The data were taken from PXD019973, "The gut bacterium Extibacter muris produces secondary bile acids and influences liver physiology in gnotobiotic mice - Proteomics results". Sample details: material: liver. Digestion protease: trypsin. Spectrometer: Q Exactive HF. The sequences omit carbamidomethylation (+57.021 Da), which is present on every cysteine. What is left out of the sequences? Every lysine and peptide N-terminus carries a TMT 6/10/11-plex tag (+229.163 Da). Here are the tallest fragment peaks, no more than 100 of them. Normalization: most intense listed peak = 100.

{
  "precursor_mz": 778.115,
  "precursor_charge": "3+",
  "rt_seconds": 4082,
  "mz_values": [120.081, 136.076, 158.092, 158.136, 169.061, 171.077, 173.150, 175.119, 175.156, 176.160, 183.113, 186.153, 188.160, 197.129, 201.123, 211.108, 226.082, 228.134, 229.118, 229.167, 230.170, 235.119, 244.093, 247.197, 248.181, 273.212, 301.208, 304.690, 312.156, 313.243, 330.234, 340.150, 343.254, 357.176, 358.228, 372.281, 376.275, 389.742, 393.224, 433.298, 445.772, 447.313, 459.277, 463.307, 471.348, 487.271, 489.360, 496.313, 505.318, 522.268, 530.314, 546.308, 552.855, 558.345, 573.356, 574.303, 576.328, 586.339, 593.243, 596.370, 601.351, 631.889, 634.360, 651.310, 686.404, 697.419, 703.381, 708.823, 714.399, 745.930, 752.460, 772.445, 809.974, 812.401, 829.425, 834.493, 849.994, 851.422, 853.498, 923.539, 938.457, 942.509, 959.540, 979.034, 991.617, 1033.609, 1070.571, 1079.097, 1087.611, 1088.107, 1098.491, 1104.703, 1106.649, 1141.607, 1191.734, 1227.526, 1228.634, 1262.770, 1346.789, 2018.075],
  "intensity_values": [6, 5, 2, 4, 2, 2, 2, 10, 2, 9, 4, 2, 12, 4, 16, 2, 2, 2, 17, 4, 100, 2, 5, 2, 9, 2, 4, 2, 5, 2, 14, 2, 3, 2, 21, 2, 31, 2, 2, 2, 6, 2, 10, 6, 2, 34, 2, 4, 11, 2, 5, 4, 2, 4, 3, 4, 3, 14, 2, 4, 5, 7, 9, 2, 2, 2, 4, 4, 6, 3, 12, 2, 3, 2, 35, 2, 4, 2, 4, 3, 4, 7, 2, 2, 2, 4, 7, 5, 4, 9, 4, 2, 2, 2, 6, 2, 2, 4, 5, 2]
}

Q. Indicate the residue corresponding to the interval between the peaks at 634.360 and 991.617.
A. A residue mass of 357.258, that of lysine (K) with a TMT 6/10/11-plex tag, matches the observed gap of 357.257.

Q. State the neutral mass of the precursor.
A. Neutral mass = 3 × (m/z − 1.00728) = 2331.323 Da.

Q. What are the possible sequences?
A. QEVQDLQASLKEEK
Reliability: 99%

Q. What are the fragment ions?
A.
m/z 376.275: y1 +K
m/z 505.318: y2 +E
m/z 634.360: y3 +E
m/z 991.617: y4 +K
m/z 496.313: y4++
m/z 1104.703: y5 +L
m/z 552.855: y5++
m/z 1191.734: y6 +S
m/z 596.370: y6++
m/z 1262.770: y7 +A
m/z 631.889: y7++
m/z 752.460: y9++ +LQ
m/z 809.974: y10++ +D
m/z 923.539: y12++ +VQ
m/z 358.228: b1 +Q
m/z 487.271: b2 +E
m/z 586.339: b3 +V
m/z 714.399: b4 +Q
m/z 829.425: b5 +D
m/z 942.509: b6 +L
m/z 1070.571: b7 +Q
m/z 1141.607: b8 +A
m/z 1228.634: b9 +S
m/z 849.994: b11++ +LK
m/z 979.034: b13++ +EE
m/z 812.401: b5-NH3
m/z 330.234: a1
m/z 459.277: a2
m/z 558.345: a3
m/z 686.404: a4
m/z 772.445: prec-NH3+++
m/z 183.113: internal SL-H2O
m/z 201.123: internal SL
m/z 211.108: internal EV-H2O
m/z 228.134: internal VQ
m/z 229.118: internal EV
m/z 244.093: internal QD
m/z 357.176: internal EVQ
m/z 471.348: internal LK
m/z 230.170: intact tag